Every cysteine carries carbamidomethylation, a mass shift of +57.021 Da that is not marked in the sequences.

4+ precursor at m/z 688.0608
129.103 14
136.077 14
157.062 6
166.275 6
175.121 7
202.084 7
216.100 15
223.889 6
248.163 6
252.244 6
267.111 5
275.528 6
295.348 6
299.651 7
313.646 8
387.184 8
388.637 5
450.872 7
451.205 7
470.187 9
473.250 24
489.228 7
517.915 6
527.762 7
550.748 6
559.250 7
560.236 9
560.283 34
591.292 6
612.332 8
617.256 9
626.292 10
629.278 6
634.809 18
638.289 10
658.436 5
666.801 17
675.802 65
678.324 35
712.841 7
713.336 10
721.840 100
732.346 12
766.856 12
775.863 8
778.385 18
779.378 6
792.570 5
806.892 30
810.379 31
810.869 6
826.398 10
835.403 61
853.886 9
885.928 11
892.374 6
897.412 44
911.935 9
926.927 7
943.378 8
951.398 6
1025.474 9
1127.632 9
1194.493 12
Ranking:
  RSNMHFTSSSTGGLSSSQSSYSPSNR: 90%
Mods: none | Chemical formula: C110H173N37O44S | Precursor mass error: -0.6 ppm | Matched intensity: 44% | Bonds covered: 12 of 25 | Neutral mass: 2748.214 Da
Fragment ions:
136.08 immonium Y
175.12 y1
202.08 int. SN
216.10 int. SQ
313.65 b5 2+
387.18 b6 2+
450.87 b13 3+
451.21 b13 3+ isotope
470.19 int. SNMH
473.25 y4
489.23 b4
559.25 b10-H2O 2+
560.28 y5
626.29 b5
638.29 b12-H2O 2+
666.80 b13-H2O 2+
675.80 b13 2+
732.35 b14 2+
766.86 b15-H2O 2+
775.86 b15 2+
810.38 y7
810.87 b16-NH3 2+
853.89 b17-H2O 2+
897.41 y8
926.93 b18 2+
1025.47 y9

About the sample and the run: The proteins were cleaved with trypsin. Spectra from Orbitrap Exploris 480, fragmentation method HCD.